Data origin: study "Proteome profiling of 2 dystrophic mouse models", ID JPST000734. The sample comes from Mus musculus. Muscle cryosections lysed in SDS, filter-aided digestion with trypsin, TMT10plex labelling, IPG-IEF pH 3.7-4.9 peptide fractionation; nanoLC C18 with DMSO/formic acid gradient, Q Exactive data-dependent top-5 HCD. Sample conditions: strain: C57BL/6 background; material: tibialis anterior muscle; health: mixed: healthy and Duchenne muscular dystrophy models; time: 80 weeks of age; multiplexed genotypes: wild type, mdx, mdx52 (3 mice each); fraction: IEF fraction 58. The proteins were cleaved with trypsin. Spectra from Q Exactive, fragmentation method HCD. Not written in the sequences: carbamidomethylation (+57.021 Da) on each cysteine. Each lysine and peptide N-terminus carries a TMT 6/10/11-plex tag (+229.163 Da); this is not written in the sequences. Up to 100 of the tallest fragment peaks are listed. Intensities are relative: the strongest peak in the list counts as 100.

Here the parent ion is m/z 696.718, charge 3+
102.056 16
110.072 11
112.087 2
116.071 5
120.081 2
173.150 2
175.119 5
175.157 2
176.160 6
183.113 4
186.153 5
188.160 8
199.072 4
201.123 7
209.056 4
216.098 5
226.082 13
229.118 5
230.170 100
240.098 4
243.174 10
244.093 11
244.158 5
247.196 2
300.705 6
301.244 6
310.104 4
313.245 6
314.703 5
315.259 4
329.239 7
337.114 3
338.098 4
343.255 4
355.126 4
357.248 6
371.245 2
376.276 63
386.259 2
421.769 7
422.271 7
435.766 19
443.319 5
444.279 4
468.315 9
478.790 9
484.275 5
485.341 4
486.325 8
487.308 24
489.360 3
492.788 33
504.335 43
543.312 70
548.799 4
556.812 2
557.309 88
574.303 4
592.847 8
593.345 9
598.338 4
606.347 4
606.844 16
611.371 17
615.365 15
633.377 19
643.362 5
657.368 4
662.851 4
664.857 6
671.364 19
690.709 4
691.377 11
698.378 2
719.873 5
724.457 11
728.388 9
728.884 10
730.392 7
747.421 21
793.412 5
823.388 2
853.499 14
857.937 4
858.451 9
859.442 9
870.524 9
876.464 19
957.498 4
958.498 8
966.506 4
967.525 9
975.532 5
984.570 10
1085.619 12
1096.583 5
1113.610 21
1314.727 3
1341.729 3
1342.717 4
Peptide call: VRE(me)LENEVENEQK
Reliability: 0.90
Matched intensity: 71%; Cleavages seen: 12 of 12; Precursor neutral mass: 2087.132 Da
Matched peaks: 102.056 Imm-E | 112.087 Imm-R-NH3 | 201.123 EV-CO internal | 216.098 EN-CO internal | 226.082 EN-H2O internal | 229.118 EV internal | 230.170 cleaved tag | 243.174 b2++ | 244.093 EN internal | 244.158 y2-NH3++ | 301.244 a1 | 314.703 b3++ | 329.239 b1 | 371.245 b4++ | 376.276 y1 | 435.766 b5++ | 468.315 b2-NH3 | 484.275 b6-NH3++ | 485.341 b2 | 486.325 y2-H2O | 487.308 y2-NH3 | 492.788 b6++ | 504.335 y2 | 548.799 b7-NH3++ | 557.309 b7++ | 606.844 b8++ | 611.371 b3-NH3 | 615.365 y3-H2O | 633.377 y3 | 662.851 b9-NH3++ | 671.364 b9++ | 690.709 prec-H2O+++ | 719.873 b10-NH3++ | 724.457 b4-NH3 | 728.388 b10++ | 728.884 b10++ iso1 | 730.392 y4-NH3 | 747.421 y4 | 853.499 b5-NH3 | 858.451 y5-H2O | 859.442 y5-NH3 | 870.524 b5 | 876.464 y5 | 958.498 y6-NH3 | 975.532 y6 | 984.570 b6 | 1085.619 a7 | 1096.583 b7-NH3 | 1113.610 b7 | 1341.729 b9